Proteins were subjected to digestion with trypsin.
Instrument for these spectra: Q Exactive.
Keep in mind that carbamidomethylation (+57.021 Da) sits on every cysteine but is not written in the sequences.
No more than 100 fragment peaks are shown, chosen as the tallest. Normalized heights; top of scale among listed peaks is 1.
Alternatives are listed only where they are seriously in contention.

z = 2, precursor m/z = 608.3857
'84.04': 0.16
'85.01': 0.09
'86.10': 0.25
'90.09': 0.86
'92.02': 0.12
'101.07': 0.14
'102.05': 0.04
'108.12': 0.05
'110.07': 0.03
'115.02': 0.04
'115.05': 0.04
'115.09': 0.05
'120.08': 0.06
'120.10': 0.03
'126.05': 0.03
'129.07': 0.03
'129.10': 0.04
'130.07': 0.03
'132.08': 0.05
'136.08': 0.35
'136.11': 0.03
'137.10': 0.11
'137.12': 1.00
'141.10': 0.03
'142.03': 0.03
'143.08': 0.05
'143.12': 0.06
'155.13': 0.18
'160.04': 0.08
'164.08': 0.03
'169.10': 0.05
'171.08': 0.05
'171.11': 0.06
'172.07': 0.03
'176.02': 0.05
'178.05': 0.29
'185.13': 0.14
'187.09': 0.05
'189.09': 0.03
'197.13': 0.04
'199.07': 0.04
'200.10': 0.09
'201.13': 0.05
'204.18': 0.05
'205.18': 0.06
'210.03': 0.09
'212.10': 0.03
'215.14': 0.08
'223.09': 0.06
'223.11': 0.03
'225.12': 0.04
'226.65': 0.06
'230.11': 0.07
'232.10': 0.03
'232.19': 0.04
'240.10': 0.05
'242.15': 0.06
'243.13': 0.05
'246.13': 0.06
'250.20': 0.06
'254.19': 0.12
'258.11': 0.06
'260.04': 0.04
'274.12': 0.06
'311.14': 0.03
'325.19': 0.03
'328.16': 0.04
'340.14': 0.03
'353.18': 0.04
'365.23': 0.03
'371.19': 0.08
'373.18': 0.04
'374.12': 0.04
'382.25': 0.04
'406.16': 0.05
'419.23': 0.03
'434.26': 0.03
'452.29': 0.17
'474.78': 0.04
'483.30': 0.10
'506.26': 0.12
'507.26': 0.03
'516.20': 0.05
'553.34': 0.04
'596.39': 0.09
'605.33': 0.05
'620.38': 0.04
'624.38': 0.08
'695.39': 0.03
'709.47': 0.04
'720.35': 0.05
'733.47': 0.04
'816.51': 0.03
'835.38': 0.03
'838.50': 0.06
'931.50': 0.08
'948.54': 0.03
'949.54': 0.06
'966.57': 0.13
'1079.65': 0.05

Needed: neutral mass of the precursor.
M = (m/z − 1.00728) × 2 = 1214.757 Da.

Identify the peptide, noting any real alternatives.
K(+8.01)IQEILTQVK(+8.01)
Match confidence: 0.99
Close rivals: n/a

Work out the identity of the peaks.
84.04 = immonium E-H2O, 86.10 = immonium L/I, 101.07 = immonium Q, 102.05 = immonium E, 137.12 = y1-H2O, 155.13 = y1, 232.19 = b2-H2O, 250.20 = b2, 254.19 = y2, 365.23 = y3-NH3, 382.25 = y3, 474.78 = y8-H2O(2+), 483.30 = y4, 596.39 = y5, 620.38 = b5, 709.47 = y6, 733.47 = b6, 816.51 = b7-H2O, 838.50 = y7, 948.54 = y8-H2O, 949.54 = y8-NH3, 966.57 = y8, 1079.65 = y9